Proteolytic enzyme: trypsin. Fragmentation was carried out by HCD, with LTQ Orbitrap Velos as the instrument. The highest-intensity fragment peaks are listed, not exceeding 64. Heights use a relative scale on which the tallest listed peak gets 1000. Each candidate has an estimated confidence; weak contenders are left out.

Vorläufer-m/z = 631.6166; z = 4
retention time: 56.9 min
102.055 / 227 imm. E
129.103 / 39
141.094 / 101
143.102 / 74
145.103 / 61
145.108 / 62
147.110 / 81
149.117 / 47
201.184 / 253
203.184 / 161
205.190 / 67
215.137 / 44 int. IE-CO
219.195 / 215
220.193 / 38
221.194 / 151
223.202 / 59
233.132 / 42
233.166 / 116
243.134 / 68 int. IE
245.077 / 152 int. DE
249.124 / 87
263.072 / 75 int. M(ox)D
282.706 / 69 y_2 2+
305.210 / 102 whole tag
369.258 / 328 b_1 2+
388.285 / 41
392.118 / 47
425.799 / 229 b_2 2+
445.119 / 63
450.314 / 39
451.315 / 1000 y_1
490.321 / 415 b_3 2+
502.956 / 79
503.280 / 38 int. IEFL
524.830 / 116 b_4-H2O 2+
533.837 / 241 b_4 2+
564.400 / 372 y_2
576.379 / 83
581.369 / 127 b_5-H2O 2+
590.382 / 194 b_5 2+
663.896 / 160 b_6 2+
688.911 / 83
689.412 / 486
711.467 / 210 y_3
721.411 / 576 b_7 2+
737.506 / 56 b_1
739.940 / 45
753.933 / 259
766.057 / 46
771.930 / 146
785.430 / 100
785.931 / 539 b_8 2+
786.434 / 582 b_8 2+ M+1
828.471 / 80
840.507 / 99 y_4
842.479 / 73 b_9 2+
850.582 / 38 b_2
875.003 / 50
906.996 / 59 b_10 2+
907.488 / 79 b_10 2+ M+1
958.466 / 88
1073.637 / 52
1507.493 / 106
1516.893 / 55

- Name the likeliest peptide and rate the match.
  (itraq8)-K(itraq8)IESLM(ox)DEIEFLK(itraq8) (confident)

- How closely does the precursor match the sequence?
  The m/z calculates to 631.6181, so the error is -2.4 ppm.

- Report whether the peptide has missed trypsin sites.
  1 (after K1).